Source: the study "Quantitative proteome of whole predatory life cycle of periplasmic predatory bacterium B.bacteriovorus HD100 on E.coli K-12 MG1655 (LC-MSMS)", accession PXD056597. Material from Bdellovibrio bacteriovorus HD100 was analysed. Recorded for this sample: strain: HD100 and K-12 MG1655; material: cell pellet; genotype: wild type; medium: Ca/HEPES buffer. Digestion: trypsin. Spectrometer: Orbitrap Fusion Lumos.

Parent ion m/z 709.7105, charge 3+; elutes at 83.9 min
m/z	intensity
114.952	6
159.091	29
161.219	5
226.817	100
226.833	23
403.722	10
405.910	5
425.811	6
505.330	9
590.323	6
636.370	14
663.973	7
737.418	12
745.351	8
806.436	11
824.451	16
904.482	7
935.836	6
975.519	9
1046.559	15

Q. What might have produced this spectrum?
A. [TMTpro]-SLMTSWAAASNLNLTSR
Certainty: 0.99

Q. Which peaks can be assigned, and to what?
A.
imm W 159.09
b(2) 505.33
y(5) 590.32
b(3) 636.37
b(4) 737.42
b(5)-H2O 806.44
b(5) 824.45
y(8) 904.48
y(9) 975.52
y(10) 1046.56

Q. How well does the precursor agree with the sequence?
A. The deviation from the calculated m/z of 709.7111 is -0.8 ppm.

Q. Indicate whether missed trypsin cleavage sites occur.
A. None.

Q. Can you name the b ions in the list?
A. b2, b3, b4 and b5.